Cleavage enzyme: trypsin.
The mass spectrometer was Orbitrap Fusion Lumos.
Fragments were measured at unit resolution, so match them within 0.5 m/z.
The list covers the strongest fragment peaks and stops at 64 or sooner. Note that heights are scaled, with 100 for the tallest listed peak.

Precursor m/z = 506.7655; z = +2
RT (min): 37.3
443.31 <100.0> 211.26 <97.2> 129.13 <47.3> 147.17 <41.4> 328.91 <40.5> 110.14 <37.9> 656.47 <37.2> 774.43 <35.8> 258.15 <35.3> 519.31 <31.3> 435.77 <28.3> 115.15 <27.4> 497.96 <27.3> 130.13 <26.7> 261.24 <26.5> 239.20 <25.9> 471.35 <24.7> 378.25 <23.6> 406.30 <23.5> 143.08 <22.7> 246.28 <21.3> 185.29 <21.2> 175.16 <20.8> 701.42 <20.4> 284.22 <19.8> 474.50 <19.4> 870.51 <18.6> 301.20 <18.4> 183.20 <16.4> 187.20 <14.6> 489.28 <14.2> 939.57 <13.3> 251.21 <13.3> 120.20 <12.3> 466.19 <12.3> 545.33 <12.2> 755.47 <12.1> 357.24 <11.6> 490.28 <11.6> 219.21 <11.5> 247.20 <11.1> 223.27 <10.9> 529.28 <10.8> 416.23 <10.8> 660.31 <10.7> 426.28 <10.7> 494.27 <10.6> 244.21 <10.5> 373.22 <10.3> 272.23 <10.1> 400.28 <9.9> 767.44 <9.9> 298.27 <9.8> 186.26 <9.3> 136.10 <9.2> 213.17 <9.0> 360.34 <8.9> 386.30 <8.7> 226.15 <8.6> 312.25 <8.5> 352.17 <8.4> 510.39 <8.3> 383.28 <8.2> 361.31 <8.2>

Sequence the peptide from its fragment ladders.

For precursor m/z 506.7655 and charge 2+: neutral mass 1011.516 Da.

In the y series, reading runs from the C-terminus and begins at water plus a proton (19.018):
y1 147.17: +128.15 = K/Q
y2 246.28: +99.11 = V
y3 406.30: +160.02 = C(+57.02)
y4 519.31: +113.01 = L/I
y5 656.47: +137.16 = H
y6 755.47: +99.00 = V
y7 870.51: +115.04 = D
Taking the last y ion from MH+ leaves 142.01 = a mass that would fit A + A

For the b series, read from the N-terminus and start from a proton (1.007):
b2 143.08: +142.07 = a mass that would fit A + A
b3 258.15: +115.07 = D
b4 357.24: +99.09 = V
b5 494.27: +137.03 = H
b7 767.44: +273.17 = a gap, perhaps C(+57.02) + L/I, or S + W
Subtracting water and the last b ion from MH+: 227.07 = a gap, perhaps A + R, or K/Q + V, or L/I + N

Reading, N- to C-terminus: [142.07 Da]DVHLC(cam)V(K/Q) (unresolved stretches are given as masses). L = Leu or Ile.

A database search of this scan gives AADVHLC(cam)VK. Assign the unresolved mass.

Gap 142.07 -> AA (142.074)
Whole peptide: calculated 1011.517 Da, measured 1011.516.

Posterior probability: 99%
Assignments:
110.14 → H immonium
115.15 → a2
129.13 → y1-H2O
143.08 → b2
147.17 → y1
246.28 → y2
258.15 → b3
328.91 → y5++
357.24 → b4
378.25 → y6++
406.30 → y3
435.77 → y7++
471.35 → y8++
494.27 → b5
497.96 → p-H2O++
519.31 → y4
656.47 → y5
755.47 → y6
767.44 → b7
870.51 → y7